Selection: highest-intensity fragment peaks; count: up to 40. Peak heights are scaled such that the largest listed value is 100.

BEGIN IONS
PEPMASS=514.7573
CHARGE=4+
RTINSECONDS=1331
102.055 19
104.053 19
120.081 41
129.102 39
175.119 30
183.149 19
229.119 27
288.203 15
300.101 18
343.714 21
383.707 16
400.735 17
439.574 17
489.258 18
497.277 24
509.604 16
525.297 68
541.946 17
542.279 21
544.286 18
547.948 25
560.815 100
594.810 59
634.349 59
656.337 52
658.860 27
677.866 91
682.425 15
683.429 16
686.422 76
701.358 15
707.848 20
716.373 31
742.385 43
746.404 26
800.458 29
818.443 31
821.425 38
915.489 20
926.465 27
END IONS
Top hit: (-17.03)-QGM(+15.99)VGTESFAGTKGEFVRR, 90%
Modifications: cyclisation to pyroglutamate on the N-terminus and oxidation on M3; Formula: C88H138N26O29S; Calculated monoisotopic mass: 2054.9844 Da; Error: +7.6 ppm; Share of listed intensity explained: 42%; Cleavages seen: 7 of 18; Taxon: Akkermansia muciniphila; Order not fixed by the main ion series: Q1-V4, G5-T6, G11-R18
Fragment assignments:
560.815 y10(2+)
677.866 y12(2+)
525.297 y9(2+)
634.349 y11(2+)
742.385 y13(2+)
120.081 imm(F)
821.425 y15(2+)
175.119 y1
547.948 y15(3+)
104.053 imm(M)
102.055 imm(E)

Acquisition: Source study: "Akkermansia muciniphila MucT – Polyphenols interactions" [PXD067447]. Biological source: Akkermansia muciniphila ATCC BAA-835. Sample details: strain: MucT (ATCC BAA-835); material: cells; medium: basal medium; treatment: vehicle control; time: 12 h. The protease here was trypsin. Spectra were recorded on Orbitrap Exploris 480 using HCD fragmentation.